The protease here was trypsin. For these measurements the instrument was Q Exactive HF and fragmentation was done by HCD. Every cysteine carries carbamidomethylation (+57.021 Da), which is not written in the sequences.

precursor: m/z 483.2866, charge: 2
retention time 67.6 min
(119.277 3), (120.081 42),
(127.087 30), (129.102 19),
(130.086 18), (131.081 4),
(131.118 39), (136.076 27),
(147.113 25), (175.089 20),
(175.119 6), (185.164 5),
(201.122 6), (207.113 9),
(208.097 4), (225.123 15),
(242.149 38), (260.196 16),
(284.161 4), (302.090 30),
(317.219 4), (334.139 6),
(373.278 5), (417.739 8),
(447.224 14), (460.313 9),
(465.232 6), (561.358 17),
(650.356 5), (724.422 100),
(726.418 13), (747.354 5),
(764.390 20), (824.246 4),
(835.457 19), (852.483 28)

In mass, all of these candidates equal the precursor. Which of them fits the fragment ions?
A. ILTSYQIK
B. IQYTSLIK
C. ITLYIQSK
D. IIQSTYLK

Choose B, IQYTSLIK. Ion matches (b and y): 3 for A, 8 for B, 2 for C and 3 for D.

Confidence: 99%
What each peak is: {"y1": 147.113, "y2": 260.196, "y3": 373.278, "y4": 460.313, "y5": 561.358, "y6": 724.422, "y7": 852.483, "b2": 242.149, "y1-H2O": 129.102, "y1-NH3": 130.086, "y7-NH3": 835.457, "y7-H2O^2": 417.739, "b2-NH3": 225.123, "int SL": 201.122, "int YTSL": 465.232, "immonium Y": 136.076}